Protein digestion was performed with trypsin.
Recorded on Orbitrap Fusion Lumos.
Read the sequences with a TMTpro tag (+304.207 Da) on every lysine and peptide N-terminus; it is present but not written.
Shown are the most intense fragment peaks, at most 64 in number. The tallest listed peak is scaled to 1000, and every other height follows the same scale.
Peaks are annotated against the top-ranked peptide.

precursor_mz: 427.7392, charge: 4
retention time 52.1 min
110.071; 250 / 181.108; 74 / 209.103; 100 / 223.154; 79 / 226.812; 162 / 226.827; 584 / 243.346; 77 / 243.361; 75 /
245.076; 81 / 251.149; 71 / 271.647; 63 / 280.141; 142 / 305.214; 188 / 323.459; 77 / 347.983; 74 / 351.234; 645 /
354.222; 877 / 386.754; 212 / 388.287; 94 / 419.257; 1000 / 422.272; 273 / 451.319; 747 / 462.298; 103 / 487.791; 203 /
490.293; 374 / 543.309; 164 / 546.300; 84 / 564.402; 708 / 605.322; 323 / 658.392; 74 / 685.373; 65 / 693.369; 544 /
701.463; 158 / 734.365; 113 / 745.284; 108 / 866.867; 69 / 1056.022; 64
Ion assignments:
y(1)	451.32
y(2)	564.40
y(3)	701.46
y(3)++	351.23
y(4)++	386.75
y(5)++	422.27
y(6)++	487.79
b(1)	419.26
b(2)	490.29
b(3)	605.32
b(4)	734.37
y(7)-H2O++	543.31
a(2)	462.30
int AH-CO	181.11
int AH	209.10
int HL-CO	223.15
int DE	245.08
int HL	251.15
int AAH	280.14
Imm-H	110.07
whole tag	305.21
Peptide: NADEMAAHLK (firm, 99%)
Modified residues: only the fixed ones | Chemical formula: C61[13C]14H124N16[15N]4O22S | Theoretical neutral mass: 1706.9271 Da | Precursor error: +0.4 ppm | Matched intensity: 66% | Bond coverage: 9 of 9 | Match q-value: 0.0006 | Neutral mass: 1706.928 Da